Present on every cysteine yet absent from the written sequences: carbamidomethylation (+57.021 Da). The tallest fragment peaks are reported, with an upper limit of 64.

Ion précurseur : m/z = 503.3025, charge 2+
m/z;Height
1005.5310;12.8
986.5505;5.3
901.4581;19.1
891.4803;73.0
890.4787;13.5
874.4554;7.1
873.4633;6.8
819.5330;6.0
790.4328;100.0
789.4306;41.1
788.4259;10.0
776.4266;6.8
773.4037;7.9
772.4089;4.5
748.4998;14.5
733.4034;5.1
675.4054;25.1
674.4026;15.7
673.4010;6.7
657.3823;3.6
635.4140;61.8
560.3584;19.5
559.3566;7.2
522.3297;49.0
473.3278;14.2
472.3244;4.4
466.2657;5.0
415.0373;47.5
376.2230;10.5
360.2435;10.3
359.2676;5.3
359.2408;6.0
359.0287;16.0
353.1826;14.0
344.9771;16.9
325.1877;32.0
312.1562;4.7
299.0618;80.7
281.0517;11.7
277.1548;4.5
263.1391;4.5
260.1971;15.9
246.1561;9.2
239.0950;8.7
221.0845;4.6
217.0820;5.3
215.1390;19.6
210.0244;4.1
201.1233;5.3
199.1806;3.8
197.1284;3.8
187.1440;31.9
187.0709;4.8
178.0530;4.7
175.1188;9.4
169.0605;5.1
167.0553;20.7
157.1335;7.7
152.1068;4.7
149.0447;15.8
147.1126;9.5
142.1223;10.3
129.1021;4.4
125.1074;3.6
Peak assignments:
635.4140	y5
522.3297	y4
260.1971	y2
748.4998	y6
353.1826	b4-H2O
147.1126	y1
819.5330	y7
359.2676	y3
169.0605	b2-H2O
466.2657	b5-H2O
187.0709	b2
129.1021	y1-H2O
Likeliest peptide: EGAIIYVIK [0.99]
Modifications: none; Formula: C48H80N10O13; Theoretical neutral mass: 1004.5906 Da; Error: -0.2 ppm

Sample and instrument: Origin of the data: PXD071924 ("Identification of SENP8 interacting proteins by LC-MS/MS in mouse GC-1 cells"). The sample analysed here came from Mus musculus. Conditions of this sample: strain: GC-1 spermatogonial cell line; material: cell lysate; genotype: Flag-SENP8 overexpression; extract: anti-Flag immunoprecipitation, in-gel digest. The protein sample was treated with trypsin for digestion. Spectra were acquired on Orbitrap Fusion Lumos. Peaks come from MaxQuant's processed lists, in which most multiply charged fragments are given as 1+.